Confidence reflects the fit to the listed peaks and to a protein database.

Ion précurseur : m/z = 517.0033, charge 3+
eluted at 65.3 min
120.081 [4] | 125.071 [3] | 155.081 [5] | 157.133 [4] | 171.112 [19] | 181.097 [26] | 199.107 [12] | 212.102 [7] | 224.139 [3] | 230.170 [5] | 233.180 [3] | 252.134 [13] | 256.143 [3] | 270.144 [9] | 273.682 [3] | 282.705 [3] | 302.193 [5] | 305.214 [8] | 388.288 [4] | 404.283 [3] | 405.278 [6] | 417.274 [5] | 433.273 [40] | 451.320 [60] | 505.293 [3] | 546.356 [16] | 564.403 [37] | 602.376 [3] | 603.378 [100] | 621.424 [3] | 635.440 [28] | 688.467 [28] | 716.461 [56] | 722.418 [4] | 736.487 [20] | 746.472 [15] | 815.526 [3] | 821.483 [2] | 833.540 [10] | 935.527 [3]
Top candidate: [+304.2071]-QLGLPTALK[+304.2071]
Estimated confidence: 0.99
Modified residues: a TMTpro tag on the N-terminus and a TMTpro tag on K9
Chemical formula: C59[13C]14H127N13[15N]4O18
Calculated monoisotopic mass: 1547.9896 Da
Mass error: -1.0 ppm
Intensity explained: 85%
Cleavages seen: 8 of 8
Protein: mRNA turnover protein 4 homolog (MRTO4, Q9UKD2)
Location: 155-163
Residues whose order the peaks leave open: none
Interpreted peaks:
internal LG 171.112
internal PT-H2O 181.097
internal PT 199.107
internal PTA-H2O 252.134
internal PTA 270.144
y2++ 282.705
whole tag 305.214
a1 405.278
y5++ 417.274
b1 433.273
y1 451.320
b2 546.356
y2 564.403
b3 603.378
y3 635.440
a4 688.467
b4 716.461
y4 736.487
y5-H2O 815.526
y5 833.540

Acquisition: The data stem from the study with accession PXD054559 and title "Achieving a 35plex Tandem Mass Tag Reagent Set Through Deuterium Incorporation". The sample under study is from Homo sapiens. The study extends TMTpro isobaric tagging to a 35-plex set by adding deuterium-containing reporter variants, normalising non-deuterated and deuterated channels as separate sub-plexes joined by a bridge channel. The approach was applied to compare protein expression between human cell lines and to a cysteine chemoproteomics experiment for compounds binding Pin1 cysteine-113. Sample details: material: cells. Protease: trypsin. The fragmentation method was HCD.